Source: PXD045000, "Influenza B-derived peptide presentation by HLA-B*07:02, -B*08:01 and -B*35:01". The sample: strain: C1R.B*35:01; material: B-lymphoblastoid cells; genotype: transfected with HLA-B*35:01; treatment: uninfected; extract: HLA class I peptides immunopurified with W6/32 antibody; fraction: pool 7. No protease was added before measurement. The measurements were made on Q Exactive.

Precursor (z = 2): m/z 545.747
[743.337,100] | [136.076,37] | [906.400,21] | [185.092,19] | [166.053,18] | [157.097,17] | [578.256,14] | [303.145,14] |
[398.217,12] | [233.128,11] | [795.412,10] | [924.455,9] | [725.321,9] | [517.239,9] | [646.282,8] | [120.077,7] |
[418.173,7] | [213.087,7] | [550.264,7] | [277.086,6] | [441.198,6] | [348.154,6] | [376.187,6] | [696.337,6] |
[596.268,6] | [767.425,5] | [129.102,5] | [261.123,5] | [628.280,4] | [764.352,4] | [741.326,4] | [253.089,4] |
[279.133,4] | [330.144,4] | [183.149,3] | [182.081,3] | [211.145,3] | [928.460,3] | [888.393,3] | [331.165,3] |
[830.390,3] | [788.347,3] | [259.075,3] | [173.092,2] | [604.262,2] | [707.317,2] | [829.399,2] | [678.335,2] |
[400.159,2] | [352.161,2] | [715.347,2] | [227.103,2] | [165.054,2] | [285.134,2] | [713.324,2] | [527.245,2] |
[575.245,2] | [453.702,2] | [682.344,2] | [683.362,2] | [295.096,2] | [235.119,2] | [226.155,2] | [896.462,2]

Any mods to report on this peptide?
No, none to report.

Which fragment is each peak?
ion	m/z
y2+	303.145
y3+	418.173
y4+	517.239
y5+	646.282
y6+	743.337
y7+	906.400
y7++	453.702
b2+	185.092
b3+	348.154
b7+	788.347
y2-H2O+	285.134
y3-H2O+	400.159
y6-H2O+	725.321
y7-H2O+	888.393
b3-H2O+	330.144
a2+	157.097
internal PE	227.103
internal PY-CO	233.128
internal PY	261.123
internal VDH	352.161
internal PEVD	441.198
internal PEVDH	578.256
imm. Y	136.076

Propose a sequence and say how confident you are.
SPYPEVDHF, 99%

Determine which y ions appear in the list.
y2, y3, y4, y5, y6 and y7.

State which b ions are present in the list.
b2, b3 and b7.

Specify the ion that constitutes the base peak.
m/z 743.337 is assigned as y6+, that is, the last 6 residues (PEVDHF), charge 1+.

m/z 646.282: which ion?
Peak at m/z 646.282, assigned y5+: the last 5 residues (EVDHF), charge 1+.